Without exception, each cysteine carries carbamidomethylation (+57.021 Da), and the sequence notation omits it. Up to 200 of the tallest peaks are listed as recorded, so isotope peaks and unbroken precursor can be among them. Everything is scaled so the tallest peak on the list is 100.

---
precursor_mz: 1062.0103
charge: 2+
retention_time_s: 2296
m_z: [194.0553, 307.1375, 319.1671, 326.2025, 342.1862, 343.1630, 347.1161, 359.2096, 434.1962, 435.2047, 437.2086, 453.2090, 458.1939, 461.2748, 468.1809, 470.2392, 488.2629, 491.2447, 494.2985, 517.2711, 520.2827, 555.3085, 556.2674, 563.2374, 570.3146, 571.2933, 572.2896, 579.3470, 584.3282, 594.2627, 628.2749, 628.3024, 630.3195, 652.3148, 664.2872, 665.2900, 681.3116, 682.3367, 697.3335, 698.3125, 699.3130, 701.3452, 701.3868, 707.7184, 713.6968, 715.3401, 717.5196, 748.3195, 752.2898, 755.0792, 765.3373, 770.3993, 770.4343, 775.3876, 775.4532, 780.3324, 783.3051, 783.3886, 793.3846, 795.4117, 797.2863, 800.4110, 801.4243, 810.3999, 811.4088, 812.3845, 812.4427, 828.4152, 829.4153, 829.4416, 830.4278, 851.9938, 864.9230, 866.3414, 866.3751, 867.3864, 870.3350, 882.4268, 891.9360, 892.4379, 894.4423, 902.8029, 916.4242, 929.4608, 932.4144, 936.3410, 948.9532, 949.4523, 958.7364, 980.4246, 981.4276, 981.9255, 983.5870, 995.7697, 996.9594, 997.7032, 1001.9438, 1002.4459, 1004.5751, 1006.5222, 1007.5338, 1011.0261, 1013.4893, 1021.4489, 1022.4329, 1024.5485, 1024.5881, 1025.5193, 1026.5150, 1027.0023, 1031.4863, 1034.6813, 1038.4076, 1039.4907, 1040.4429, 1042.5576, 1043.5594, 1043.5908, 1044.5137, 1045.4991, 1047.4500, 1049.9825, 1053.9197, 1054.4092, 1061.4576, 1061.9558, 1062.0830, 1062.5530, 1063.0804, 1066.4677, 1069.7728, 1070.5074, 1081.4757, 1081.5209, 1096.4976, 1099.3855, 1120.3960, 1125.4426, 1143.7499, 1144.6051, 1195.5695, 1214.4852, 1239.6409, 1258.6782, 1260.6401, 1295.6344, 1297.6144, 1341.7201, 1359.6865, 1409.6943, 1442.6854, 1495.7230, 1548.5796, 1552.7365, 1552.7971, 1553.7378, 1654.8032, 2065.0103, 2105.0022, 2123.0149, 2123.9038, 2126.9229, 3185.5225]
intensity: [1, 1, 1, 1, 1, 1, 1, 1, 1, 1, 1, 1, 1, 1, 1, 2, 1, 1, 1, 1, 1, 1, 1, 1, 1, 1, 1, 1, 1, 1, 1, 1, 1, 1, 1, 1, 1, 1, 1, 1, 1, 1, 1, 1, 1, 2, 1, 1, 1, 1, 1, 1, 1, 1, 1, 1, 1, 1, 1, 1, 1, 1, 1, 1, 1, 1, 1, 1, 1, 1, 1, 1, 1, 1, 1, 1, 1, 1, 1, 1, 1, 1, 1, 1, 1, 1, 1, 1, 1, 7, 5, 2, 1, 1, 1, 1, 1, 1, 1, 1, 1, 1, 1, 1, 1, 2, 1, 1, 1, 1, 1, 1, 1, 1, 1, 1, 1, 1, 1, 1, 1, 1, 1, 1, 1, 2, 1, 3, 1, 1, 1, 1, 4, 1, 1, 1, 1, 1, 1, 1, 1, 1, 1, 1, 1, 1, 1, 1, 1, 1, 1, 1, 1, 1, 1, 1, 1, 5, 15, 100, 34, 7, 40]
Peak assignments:
m/z 2123.0149: precursor
m/z 980.4246: y9
m/z 981.4276: y9 isotope
m/z 1081.4757: y10
m/z 1024.5485: b10-H2O
m/z 470.2392: b4
m/z 715.3401: b7
m/z 765.3373: y7
m/z 319.1671: y3
m/z 434.1962: y4
m/z 1495.7230: y14
m/z 664.2872: y6
m/z 929.4608: b9
m/z 811.4088: b8-NH3
m/z 810.3999: b8-H2O
m/z 628.3024: b6
m/z 1042.5576: b10
m/z 1043.5594: b10 isotope
m/z 1552.7365: y15
m/z 882.4268: y17-H2O++
m/z 1025.5193: b10-NH3
m/z 1026.5150: b10-NH3 isotope
m/z 563.2374: y5
m/z 828.4152: b8
m/z 1442.6854: b14-NH3
m/z 1553.7378: y15 isotope
m/z 697.3335: b7-H2O
m/z 698.3125: b7-NH3
m/z 748.3195: y7-NH3
m/z 829.4153: b8 isotope
m/z 453.2090: b4-NH3
m/z 996.9594: y19-NH3++
m/z 571.2933: b5
m/z 866.3751: y8
m/z 1239.6409: b12-H2O
Suggested sequence: LNNQTGSLTITNTTTEDSGR, 90%
PTMs: none
Formula: C84H143N27O37
Theoretical neutral mass: 2122.0138 Da
Precursor mass error: -3.7 ppm
Backbone bonds with an ion: 14 of 19
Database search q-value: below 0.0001
Observed mass: 2122.006 Da
Residues the ladder does not order: L1-Q4, S18-R20

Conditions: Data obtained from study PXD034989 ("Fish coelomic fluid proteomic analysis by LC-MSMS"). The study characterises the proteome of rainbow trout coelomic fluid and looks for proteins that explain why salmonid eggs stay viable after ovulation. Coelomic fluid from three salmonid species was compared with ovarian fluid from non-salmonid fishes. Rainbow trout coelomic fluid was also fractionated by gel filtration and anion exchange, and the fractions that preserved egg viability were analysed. Enzyme used for proteolysis: trypsin. Spectra were acquired on timsTOF Pro.